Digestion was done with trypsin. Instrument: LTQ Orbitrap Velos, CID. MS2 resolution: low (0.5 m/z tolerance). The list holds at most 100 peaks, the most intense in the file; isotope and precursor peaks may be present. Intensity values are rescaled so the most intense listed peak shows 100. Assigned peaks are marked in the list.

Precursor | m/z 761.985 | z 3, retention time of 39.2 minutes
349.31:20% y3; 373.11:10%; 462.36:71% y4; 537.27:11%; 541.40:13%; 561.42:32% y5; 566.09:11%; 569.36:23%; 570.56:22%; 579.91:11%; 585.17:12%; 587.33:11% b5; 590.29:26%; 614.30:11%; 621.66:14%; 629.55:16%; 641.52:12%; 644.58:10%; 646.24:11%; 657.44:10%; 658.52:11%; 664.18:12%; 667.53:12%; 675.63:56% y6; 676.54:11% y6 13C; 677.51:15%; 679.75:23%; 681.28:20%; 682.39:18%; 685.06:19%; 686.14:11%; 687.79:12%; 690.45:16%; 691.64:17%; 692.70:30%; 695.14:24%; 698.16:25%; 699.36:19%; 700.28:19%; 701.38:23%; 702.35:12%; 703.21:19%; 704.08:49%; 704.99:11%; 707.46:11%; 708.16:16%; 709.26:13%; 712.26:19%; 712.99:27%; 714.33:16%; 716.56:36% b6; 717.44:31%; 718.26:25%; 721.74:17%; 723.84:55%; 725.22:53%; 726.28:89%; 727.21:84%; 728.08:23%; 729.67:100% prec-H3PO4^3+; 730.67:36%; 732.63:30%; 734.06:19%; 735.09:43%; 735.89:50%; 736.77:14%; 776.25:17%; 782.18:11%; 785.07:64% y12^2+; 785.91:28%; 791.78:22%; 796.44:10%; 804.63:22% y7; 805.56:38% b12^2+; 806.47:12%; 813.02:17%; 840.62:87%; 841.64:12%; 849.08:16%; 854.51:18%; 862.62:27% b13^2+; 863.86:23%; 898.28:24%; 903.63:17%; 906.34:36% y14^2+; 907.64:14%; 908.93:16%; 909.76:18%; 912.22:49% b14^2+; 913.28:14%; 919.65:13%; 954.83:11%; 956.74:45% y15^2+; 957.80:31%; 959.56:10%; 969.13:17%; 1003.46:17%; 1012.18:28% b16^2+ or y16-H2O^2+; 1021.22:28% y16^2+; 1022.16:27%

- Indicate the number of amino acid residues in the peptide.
  Number of residues: 18.

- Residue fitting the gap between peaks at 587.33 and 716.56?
  They sit 129.23 apart, and that matches glutamate (E) (residue mass 129.04).

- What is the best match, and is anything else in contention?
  {"NEETIEPDKT[+79.9663]Y[+79.9663]ENVLSSR": "99%"}